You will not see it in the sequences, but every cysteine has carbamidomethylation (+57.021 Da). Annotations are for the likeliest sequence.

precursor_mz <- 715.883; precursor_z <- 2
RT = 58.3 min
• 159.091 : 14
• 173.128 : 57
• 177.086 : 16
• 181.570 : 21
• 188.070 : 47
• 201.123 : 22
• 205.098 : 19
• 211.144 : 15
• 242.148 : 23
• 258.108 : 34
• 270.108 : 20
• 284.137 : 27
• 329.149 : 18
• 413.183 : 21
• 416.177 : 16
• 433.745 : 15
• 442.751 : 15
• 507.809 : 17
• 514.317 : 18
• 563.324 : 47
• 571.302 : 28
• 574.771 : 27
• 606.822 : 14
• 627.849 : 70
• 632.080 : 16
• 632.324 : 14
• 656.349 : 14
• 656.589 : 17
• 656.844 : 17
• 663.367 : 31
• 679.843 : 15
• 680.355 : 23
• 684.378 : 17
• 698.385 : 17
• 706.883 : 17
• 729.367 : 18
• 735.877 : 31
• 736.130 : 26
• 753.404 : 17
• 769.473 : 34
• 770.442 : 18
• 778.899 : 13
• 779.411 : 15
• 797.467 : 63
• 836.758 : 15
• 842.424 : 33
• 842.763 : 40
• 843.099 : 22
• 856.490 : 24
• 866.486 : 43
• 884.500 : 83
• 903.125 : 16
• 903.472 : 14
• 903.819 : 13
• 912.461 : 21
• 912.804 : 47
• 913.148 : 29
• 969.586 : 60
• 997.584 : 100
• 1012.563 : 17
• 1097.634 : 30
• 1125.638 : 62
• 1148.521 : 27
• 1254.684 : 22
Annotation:
177.086 → y2
211.144 → b2
514.317 → b4
797.467 → b7
884.500 → b8
442.751 → b8++
997.584 → b9
1125.638 → b10
563.324 → b10++
1254.684 → b11
627.849 → b11++
663.367 → b12++
416.177 → y4-H2O
866.486 → b8-H2O
433.745 → b8-H2O++
769.473 → a7
969.586 → a9
706.883 → p-H2O++
684.378 → int PRFPSV
Sequence: LPRFPSVSLQEAS
Posterior probability: 99%
Theoretical neutral mass: 1429.7565 Da | Intensity explained: 42% | Bonds covered: 8 of 12 | Taxon: Homo sapiens | Measured neutral mass: 1429.751 Da

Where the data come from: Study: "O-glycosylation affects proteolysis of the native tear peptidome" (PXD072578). Source species: Homo sapiens. Sample details: material: tear fluid; extract: endogenous peptides (10 kDa filtrate). The peptides went into the measurement without being digested by a protease. Mass spectrometer: Orbitrap Eclipse. Fragmentation method: HCD.